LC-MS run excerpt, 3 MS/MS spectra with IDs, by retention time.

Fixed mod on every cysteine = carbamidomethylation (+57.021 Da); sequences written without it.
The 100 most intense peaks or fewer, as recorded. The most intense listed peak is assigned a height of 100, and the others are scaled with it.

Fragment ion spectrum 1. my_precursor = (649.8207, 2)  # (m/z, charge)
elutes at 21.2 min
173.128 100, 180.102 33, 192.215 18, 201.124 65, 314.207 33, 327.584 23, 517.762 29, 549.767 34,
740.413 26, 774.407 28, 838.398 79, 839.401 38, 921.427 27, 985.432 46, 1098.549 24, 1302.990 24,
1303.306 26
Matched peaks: 173.128 is a2; 201.124 is b2; 314.207 is b3; 517.762 is y9-64^2+; 549.767 is y9^2+; 838.398 is y7; 839.401 is y7 iso1; 985.432 is y8
Rank 1: SLLM(+15.99)SQM(+15.99)SLEK
P(correct): 0.90

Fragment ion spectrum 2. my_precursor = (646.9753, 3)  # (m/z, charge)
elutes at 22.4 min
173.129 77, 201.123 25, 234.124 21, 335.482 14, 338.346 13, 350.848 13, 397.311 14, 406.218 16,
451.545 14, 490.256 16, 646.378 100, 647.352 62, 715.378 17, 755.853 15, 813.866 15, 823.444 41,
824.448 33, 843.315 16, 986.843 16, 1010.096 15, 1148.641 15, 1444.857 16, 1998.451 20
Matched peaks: 173.129 is a2; 201.123 is b2; 490.256 is y4; 755.853 is y13^2+; 823.444 is y7; 824.448 is y7 iso1
Rank 1: SIIDDNNTDQPHVSEVR
P(correct): 0.90

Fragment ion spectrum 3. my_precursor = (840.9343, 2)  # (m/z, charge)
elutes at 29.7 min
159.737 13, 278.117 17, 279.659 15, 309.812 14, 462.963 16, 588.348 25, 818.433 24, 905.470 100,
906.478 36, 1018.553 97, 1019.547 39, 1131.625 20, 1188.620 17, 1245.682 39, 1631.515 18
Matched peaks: 588.348 is y6; 818.433 is y8; 905.470 is y9; 906.478 is y9 iso1; 1018.553 is y10; 1245.682 is y13
Rank 1: GTYNGGLLSTEAGTIAR
P(correct): 0.90

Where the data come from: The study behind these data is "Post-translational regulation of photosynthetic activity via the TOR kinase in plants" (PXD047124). organism=Nicotiana benthamiana. The proteins underwent trypsin digestion. The fragmentation method was HCD, and the measurements were made on Q Exactive.